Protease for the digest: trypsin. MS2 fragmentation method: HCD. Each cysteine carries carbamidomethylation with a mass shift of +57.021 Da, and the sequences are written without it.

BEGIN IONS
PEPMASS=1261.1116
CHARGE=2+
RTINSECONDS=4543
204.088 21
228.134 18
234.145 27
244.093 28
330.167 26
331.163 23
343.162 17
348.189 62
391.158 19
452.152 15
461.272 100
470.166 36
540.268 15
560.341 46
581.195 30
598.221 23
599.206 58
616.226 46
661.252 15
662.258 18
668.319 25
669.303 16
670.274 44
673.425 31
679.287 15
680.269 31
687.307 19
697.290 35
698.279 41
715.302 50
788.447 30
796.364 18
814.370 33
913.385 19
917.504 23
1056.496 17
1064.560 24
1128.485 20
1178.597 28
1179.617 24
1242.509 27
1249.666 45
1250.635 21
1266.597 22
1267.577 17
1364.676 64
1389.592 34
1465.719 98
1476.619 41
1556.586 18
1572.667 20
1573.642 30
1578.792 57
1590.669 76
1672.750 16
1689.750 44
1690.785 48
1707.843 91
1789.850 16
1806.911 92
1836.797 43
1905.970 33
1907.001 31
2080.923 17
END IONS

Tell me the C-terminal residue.
Lysine [K].

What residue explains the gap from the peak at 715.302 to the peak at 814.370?
The separation is 99.068, consistent with valine (V) at residue mass 99.068.

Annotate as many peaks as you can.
{"y2": 234.145, "y3": 348.189, "y4": 461.272, "y5": 560.341, "y6": 673.425, "y7": 788.447, "y9": 1064.560, "y10": 1178.597, "y12": 1364.676, "y13": 1465.719, "y14": 1578.792, "y15": 1707.843, "y16": 1806.911, "y17": 1905.970, "b9": 715.302, "b10": 814.370, "b12": 1056.496, "y3-NH3": 331.163, "b7-NH3": 470.166, "b8-H2O": 598.221, "b8-NH3": 599.206, "b9-H2O": 697.290, "b9-NH3": 698.279, "b10-H2O": 796.364, "a9": 687.307, "LN internal": 228.134, "NE internal": 244.093, "LTD internal": 330.167, "NEV internal": 343.162, "NFE internal": 391.158}

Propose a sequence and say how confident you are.
GGGGSGNEVVELTDANFEDLVLNSK
Certainty: very strong